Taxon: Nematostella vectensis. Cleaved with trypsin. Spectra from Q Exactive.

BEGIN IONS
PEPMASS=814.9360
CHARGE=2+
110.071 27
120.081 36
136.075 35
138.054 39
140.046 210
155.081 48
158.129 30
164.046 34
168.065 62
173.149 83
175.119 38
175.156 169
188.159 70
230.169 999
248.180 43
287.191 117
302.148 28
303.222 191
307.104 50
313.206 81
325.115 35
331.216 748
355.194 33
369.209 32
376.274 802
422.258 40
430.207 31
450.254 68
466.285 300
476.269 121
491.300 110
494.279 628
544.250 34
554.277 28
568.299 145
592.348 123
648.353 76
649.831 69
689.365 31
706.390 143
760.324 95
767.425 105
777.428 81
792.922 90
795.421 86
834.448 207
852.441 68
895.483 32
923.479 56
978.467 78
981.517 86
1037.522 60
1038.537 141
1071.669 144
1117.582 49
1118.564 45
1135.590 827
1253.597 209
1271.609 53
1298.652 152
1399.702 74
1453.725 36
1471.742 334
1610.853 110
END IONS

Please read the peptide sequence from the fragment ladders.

For the precursor at m/z 814.9360 in charge state 2+, the neutral mass is 1627.857 Da.

y ions in order from the C-terminus, measured from water plus a proton (19.018):
y1 376.274: +357.256 = K(+229.16)
y2 491.300: +115.026 = D
y3 592.348: +101.048 = T
y4 706.390: +114.042 = N
y5 777.428: +71.038 = A
y6 834.448: +57.020 = G
y7 981.517: +147.069 = F
y8 1038.537: +57.020 = G
y9 1135.590: +97.053 = P
y10 1298.652: +163.062 = Y
Mass difference, last y ion to MH+: 330.21 = T with the terminal +229.16

b series (read from the N-terminus; start 1.007, a proton):
b1 331.216: +330.209 = T with the terminal +229.16
b2 494.279: +163.063 = Y
b4 648.353: +154.074 = a mass that would fit G + P
b5 795.421: +147.068 = F
b6 852.441: +57.020 = G
b7 923.479: +71.038 = A
b8 1037.522: +114.043 = N
b10 1253.597: +216.075 = a mass that would fit D + T, or E + S
Final b -> MH+ less water: 357.26 = K(+229.16)

The spectrum matches (tmt)-TYPGFGANTDK(tmt), whose calculated mass is 1627.861 Da.

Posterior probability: 99%
Assignments: 376.274 is y1 | 491.300 is y2 | 592.348 is y3 | 706.390 is y4 | 777.428 is y5 | 834.448 is y6 | 981.517 is y7 | 1038.537 is y8 | 1135.590 is y9 | 568.299 is y9++ | 1298.652 is y10 | 649.831 is y10++ | 331.216 is b1 | 494.279 is b2 | 648.353 is b4 | 795.421 is b5 | 852.441 is b6 | 923.479 is b7 | 1037.522 is b8 | 1253.597 is b10 | 689.365 is y4-NH3 | 1117.582 is y9-H2O | 1118.564 is y9-NH3 | 476.269 is b2-H2O | 303.222 is a1 | 466.285 is a2 | 767.425 is a5 | 895.483 is a7 | 155.081 is int(PG) | 302.148 is int(PGF) | 430.207 is int(PGFGA) | 544.250 is int(PGFGAN) | 120.081 is imm(F) | 136.075 is imm(Y) | 230.169 is tag ion